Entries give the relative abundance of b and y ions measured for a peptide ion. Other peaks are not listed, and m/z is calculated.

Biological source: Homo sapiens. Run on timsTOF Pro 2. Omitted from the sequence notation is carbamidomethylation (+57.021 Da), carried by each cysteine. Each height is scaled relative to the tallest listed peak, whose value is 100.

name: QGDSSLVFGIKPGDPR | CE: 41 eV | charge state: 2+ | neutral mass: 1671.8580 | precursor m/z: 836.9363
ProductMz    RA           annotation
272.17       80           y2
301.11       91           b3
541.27       100          y5
839.47       48           y8
1085.61      70           y10
1401.70      65           b14
END

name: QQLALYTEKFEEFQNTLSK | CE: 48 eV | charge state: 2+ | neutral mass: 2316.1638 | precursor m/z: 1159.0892
ProductMz    RA           annotation
554.33       24           b5
562.32       100          y5
837.45       24           y7
1075.58      61           b9
1480.73      51           b12
END

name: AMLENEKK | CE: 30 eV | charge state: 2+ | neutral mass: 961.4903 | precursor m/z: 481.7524
ProductMz    RA           annotation
275.21       80           y2
316.17       5            b3
404.25       24           y3
445.21       14           b4
518.29       58           y4
647.34       91           y5
760.42       100          y6
891.46       39           y7
END

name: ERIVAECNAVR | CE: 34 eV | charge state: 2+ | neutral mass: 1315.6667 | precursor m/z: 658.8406
ProductMz    RA           annotation
498.30       45           b4
569.34       100          b5
619.30       39           y5
698.38       77           b6
748.34       42           y6
819.38       18           y7
858.41       19           b7
918.45       37           y8
1031.53      16           y9
1142.56      39           b10
END

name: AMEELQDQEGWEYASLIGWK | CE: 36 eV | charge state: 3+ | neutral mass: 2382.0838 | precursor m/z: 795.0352
ProductMz    RA           annotation
332.13       93           b3
333.19       85           y2
352.21       37           y6^2
390.21       73           y3
461.17       31           b4
469.26       67           y8^2
503.30       30           y4
574.25       34           b5
616.38       18           y5
626.82       15           y10^2
702.31       45           b6
703.41       73           y6
774.45       79           y7
817.34       36           b7
937.51       100          y8
945.40       16           b8
1066.56      45           y9
1074.44      15           b9
1131.46      49           b10
1317.54      61           b11
1438.70      16           y12
END

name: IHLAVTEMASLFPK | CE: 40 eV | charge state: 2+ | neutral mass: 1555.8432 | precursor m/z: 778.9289
ProductMz    RA           annotation
244.17       61           y2
251.15       48           b2
364.23       100          b3
391.23       76           y3
435.27       88           b4
504.32       76           y4
534.34       65           b5
591.35       12           y5
635.39       26           b6
662.39       30           y6
764.43       52           b7
793.43       44           y7
895.47       56           b8
922.47       11           y8
966.51       56           b9
1023.52      85           y9
1053.54      41           b10
1122.59      31           y10
1193.62      68           y11
1306.71      63           y12
1313.69      46           b12
END

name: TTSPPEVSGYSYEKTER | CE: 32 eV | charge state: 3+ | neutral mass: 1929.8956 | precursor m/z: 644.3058
ProductMz    RA           annotation
290.13       10           b3
331.68       29           y5^2
405.21       52           y3
456.72       25           y7^2
533.30       55           y4
538.26       25           y8^2
566.77       55           y9^2
610.28       100          y10^2
613.28       10           b6
659.82       44           y11^2
662.35       20           y5
724.34       21           y12^2
772.86       64           y13^2
799.38       29           b8
821.39       53           y14^2
825.41       45           y6
864.91       52           y15^2
912.44       22           y7
915.43       19           y16^2
1132.53      61           y9
1219.56      41           y10
1269.56      30           b12
1318.63      9            y11
1447.67      11           y12
1544.72      18           y13
END

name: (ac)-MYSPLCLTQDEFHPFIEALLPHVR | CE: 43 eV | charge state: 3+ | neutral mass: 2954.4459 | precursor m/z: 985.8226
ProductMz    RA           annotation
254.65       41           y4^2
274.19       40           y2
337.12       43           b2
403.26       62           y7^2
424.15       100          b3
508.30       76           y4
521.21       54           b4
524.32       41           y9^2
621.38       44           y5
634.29       18           b5
646.38       25           y11^2
734.47       44           y6
788.44       25           y13^2
805.50       22           y7
910.48       24           y15^2
934.55       26           y8
1025.03      41           y17^2
1047.63      25           y9
1081.57      9            y18^2
1161.59      18           y19^2
1194.70      9            y10
1218.13      11           y20^2
1224.58      36           b20^2
1266.66      34           y21^2
1291.75      40           y11
1310.17      56           y22^2
1391.70      21           y23^2
1428.81      29           y12
END

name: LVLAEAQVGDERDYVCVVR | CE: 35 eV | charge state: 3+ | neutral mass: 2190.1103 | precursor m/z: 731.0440
ProductMz    RA           annotation
213.16       32           b2
326.24       30           b3
397.28       26           b4
526.32       29           b5
533.29       42           y4
598.30       58           y9^2
824.49       24           b8
833.40       24           y14^2
897.93       75           y15^2
933.44       100          y16^2
989.99       99           y17^2
1039.52      22           y18^2
END

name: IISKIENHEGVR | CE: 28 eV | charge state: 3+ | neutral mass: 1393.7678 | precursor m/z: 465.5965
ProductMz    RA           annotation
227.18       11           b2
299.16       22           y5^2
314.21       19           b3
331.21       59           y3
356.18       15           y6^2
420.70       31           y7^2
442.30       17           b4
460.25       64           y4
468.27       5            b8^2
477.24       74           y8^2
532.79       23           b9^2
541.29       22           y9^2
555.39       21           b5
584.81       33           y10^2
597.31       67           y5
610.84       17           b11^2
641.35       23           y11^2
684.43       11           b6
711.35       51           y6
798.47       3            b7
840.40       100          y7
953.48       79           y8
1081.57      12           y9
1168.61      18           y10
END

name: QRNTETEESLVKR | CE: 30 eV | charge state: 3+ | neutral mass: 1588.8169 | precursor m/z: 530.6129
ProductMz    RA           annotation
315.15       79           b5^2
402.28       9            y3
500.26       9            b4
515.37       24           y4
602.40       58           y5
629.30       100          b5
653.34       46           y11^2
730.35       9            b6
731.44       45           y6
859.39       37           b7
860.48       10           y7
961.53       19           y8
988.43       58           b8
END